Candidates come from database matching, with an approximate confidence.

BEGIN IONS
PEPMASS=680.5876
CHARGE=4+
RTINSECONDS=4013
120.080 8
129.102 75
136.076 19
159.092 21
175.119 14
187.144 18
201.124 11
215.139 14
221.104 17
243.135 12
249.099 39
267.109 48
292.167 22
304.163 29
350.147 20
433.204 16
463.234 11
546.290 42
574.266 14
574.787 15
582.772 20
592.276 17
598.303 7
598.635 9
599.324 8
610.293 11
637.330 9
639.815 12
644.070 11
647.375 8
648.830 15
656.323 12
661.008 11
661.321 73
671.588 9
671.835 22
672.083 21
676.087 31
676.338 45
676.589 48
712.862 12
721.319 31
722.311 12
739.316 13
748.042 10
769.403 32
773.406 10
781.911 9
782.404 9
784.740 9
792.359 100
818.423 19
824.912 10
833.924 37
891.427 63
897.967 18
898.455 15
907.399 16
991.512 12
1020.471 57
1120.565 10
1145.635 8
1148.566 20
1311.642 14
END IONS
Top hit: EHTIEEWKELIYKEVMDLEER (almost certain)
PTMs: none
Calculated monoisotopic mass: 2718.3211 Da
Precursor error: +0.1 ppm
Explained intensity: 76%
Bonds covered: 18 of 20
Protein's organism: Homo sapiens
Measured neutral mass: 2718.321 Da
Interpreted peaks:
792.359 y6
661.321 y5
891.427 y7
1020.471 y8
676.589 p-NH3++++ 13C
267.109 b2
676.338 p-NH3++++
546.290 y4
249.099 b2-H2O
833.924 y13++
769.403 y12++
676.087 p-H2O++++
721.319 b6-H2O
304.163 y2
292.167 internal YK
159.092 immonium W
350.147 b3-H2O
1148.566 y9
582.772 b9-H2O++
818.423 y19+++
136.076 immonium Y
897.967 y14++
187.144 internal TI-CO
592.276 b5-H2O
433.204 y3
907.399 b7-H2O
574.787 y9++
175.119 y1
1311.642 y10
215.139 internal TI
739.316 b6
639.815 b10-NH3++
243.135 internal IE
712.862 y11++
656.323 y10++
610.293 b5
661.008 y15+++
463.234 b4-H2O
824.912 y13-H2O++
784.740 y18+++

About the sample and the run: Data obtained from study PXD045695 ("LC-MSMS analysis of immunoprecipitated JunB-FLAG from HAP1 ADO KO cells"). Source organism: Homo sapiens. Sample conditions: strain: HAP1; material: cells; genotype: ADO knockout, transfected with JUNB-FLAG plasmid; health: chronic myelogenous leukemia derived cell line; treatment: non-targeting control siRNA; dose: 25 nM siRNA; medium: IMDM; extract: JUNB-FLAG immunoprecipitation (Flag-Trap), Arg-C digest. The instrument in this experiment was Orbitrap Eclipse; ions were fragmented by HCD.